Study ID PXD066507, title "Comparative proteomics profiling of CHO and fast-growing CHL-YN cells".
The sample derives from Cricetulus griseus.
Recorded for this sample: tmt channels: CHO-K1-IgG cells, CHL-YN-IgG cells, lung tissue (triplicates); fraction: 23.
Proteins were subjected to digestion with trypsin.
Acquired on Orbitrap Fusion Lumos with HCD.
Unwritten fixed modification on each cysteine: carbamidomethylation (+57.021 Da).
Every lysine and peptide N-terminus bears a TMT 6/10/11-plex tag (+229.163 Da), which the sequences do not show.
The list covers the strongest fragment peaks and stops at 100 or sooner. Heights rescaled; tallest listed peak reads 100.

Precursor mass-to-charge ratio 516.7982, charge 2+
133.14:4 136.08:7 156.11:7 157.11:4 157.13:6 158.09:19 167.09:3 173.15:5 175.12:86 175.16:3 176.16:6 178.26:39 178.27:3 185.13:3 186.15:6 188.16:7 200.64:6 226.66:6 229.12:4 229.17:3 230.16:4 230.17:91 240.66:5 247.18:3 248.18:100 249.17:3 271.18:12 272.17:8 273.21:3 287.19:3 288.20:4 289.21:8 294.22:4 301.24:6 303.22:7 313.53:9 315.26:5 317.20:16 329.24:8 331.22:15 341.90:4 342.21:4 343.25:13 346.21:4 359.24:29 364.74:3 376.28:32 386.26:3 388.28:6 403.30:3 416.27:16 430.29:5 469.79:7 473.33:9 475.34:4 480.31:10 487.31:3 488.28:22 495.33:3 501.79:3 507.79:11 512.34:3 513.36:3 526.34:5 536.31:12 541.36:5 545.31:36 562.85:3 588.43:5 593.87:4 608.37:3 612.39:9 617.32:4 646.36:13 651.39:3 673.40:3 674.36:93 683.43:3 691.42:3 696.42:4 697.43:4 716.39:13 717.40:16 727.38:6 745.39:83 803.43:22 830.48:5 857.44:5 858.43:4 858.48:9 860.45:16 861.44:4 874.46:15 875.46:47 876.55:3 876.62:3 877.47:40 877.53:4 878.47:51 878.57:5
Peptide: SVEEALR
Confidence in the match: medium
Competing matches: SVEEAIR (very low)
Mass alone cannot separate the I and L versions.
Observed mass: 1031.582 Da
Peak annotations (first sequence): 157.11 y1-H2O | 158.09 y1-NH3 | 175.12 y1 | 230.17 tag ion | 271.18 y2-NH3 | 288.20 y2 | 289.21 a1 | 317.20 b1 | 342.21 y3-NH3 | 359.24 y3 | 388.28 a2 | 416.27 b2 | 488.28 y4 | 507.79 parent-H2O++ | 545.31 b3 | 617.32 y5 | 646.36 a4 | 674.36 b4 | 716.39 y6 | 717.40 a5 | 727.38 b5-H2O | 745.39 b5 | 830.48 a6 | 858.48 b6